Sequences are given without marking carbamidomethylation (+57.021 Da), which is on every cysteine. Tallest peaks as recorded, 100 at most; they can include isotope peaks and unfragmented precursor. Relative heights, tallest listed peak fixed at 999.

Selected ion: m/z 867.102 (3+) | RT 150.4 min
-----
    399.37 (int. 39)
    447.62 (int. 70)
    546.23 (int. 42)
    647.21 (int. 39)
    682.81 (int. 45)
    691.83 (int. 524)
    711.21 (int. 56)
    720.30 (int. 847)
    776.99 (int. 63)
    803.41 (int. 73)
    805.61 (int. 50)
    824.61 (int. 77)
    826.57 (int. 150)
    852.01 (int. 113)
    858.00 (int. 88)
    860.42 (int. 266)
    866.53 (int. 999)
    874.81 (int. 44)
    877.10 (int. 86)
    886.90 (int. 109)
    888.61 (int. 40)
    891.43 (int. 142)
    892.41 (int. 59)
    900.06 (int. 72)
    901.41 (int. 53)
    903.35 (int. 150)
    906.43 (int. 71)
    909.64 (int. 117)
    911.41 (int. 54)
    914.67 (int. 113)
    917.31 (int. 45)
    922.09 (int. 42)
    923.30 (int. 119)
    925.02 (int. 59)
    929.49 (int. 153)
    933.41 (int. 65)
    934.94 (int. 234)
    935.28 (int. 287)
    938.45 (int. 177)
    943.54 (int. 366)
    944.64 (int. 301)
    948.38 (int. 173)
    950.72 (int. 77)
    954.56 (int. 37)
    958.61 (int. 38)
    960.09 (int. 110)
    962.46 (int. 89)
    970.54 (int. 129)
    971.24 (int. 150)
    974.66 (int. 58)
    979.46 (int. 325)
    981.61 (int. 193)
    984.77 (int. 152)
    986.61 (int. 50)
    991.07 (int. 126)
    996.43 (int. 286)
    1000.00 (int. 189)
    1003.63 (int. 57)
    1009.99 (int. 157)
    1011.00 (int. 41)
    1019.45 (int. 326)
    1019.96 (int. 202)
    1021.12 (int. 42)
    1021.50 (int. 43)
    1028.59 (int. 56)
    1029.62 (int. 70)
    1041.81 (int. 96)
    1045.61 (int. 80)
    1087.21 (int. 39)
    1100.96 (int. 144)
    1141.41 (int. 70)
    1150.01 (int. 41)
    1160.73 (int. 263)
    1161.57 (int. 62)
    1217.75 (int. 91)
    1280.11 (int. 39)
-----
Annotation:
929.49 y7
691.83 y12++
720.30 y13++ +G
776.99 y14++ +I
826.57 y15++ +V
934.94 y17++ +SE
991.07 y18++ +L
1019.45 y19++ +G
1100.96 y20++ +Y
399.37 b4
948.38 b9
1160.73 b11 +VI
1217.75 b12 +G
911.41 y7-H2O
1029.62 b10-H2O
891.43 y16++ or b18-H2O++
1161.57 b11 13C
Putative IDs:
- AVDIYGLSEVIGPGVSIECHEAQR (90%)
Calculated mass: 2598.2748 Da; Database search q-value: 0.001; Organism: Desulfococcus multivorans

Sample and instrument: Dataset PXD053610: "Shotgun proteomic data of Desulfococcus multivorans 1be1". The sample was prepared from Desulfococcus multivorans DSM 2059. The sample: strain: 1be1 (DSM 2059); material: cells; extract: whole-cell lysate, tryptic digest (soluble proteins, shotgun). Cleavage enzyme: trypsin. Acquired on Bruker Daltonics amaZon series. Fragments were measured at unit resolution, so match them within 0.5 m/z.